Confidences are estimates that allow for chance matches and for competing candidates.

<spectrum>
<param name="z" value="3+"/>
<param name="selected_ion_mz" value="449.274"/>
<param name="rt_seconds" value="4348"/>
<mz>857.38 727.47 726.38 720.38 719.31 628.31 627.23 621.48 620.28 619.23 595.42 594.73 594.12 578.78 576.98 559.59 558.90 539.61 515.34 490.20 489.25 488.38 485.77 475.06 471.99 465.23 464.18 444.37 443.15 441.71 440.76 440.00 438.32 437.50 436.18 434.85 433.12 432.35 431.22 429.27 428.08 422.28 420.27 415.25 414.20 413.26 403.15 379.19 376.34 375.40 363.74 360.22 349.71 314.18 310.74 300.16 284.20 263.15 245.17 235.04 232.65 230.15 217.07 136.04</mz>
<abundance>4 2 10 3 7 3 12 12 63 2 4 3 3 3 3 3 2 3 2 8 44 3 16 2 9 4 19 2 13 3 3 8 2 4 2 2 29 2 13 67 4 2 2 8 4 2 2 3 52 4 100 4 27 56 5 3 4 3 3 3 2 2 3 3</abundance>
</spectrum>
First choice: [TMT6plex]-PHYVMIK[TMT6plex] (confidence 99%)
Modifications: a TMT 6/10/11-plex tag on the N-terminus and a TMT 6/10/11-plex tag on K7
Elemental formula: C58[13C]8H106N12[15N]2O13S
Monoisotopic mass: 1344.7994 Da
Explained intensity: 77%
Bonds covered: 5 of 6
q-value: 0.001
Protein: Ral GTPase-activating protein subunit alpha-1 (Ralgapa1, Q6GYP7)
Protein positions: 276-282
Species: Mus musculus
Observed mass: 1344.800 Da
Fragment ions: 136.04 imm(Y) | 314.18 b3^2+ | 360.22 y4^2+ | 363.74 b4^2+ | 376.34 y1 | 429.27 b5^2+ | 433.12 y5-17^2+ or y5-18^2+ | 436.18 a2 | 441.71 y5^2+ | 443.15 precursor-18^3+ | 464.18 b2 | 465.23 b2 isotope | 485.77 b6^2+ | 489.25 y2 | 490.20 y2 isotope | 620.28 y3 | 621.48 y3 isotope | 627.23 b3 | 628.31 b3 isotope | 719.31 y4 | 720.38 y4 isotope | 726.38 b4 | 727.47 b4 isotope | 857.38 b5

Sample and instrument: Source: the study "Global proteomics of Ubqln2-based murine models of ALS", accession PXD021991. Species in the dataset: Homo sapiens and Mus musculus. Protein digestion was performed with trypsin. Fragmentation used: CID. Fragment tolerance: 0.5 m/z.